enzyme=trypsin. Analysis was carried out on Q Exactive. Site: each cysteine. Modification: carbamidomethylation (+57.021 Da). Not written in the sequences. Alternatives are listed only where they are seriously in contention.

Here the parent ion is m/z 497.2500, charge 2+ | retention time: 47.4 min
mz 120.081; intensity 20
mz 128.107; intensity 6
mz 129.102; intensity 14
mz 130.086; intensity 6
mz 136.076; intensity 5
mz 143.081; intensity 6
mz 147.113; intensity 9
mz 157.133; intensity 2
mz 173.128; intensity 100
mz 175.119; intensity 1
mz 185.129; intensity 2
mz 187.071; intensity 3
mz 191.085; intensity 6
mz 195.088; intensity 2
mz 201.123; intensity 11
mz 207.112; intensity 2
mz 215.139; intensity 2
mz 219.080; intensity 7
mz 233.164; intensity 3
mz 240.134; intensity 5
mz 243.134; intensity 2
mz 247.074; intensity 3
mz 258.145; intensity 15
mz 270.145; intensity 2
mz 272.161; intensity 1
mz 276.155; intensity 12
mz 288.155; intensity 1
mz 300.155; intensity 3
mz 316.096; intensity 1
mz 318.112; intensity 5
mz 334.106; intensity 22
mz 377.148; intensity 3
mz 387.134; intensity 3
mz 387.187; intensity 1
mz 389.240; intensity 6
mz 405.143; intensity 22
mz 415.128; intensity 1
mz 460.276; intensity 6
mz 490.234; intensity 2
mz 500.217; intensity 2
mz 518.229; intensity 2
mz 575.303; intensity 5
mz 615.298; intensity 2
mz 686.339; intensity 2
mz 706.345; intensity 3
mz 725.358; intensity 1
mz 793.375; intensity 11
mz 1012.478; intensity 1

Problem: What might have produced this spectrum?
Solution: SLSMDAIEK
How sure: confident, 99%
Runners-up: -

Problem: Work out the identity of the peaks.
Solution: y1-H2O at 129.102; y1-NH3 at 130.086; y1 at 147.113; internal AI-CO at 157.133; a2 at 173.128; internal AI at 185.129; internal DA at 187.071; internal SM-CO at 191.085; b2 at 201.123; internal IE-CO at 215.139; internal SM at 219.080; internal IE at 243.134; internal MD at 247.074; y2-H2O at 258.145; b3-H2O at 270.145; y2 at 276.155; b3 at 288.155; internal DAI at 300.155; internal SMD-H2O at 316.096; internal MDA at 318.112; internal SMD at 334.106; y3 at 389.240; internal SMDA at 405.143; y4 at 460.276; y5 at 575.303; y6 at 706.345; y7 at 793.375

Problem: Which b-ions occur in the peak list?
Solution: b2 and b3.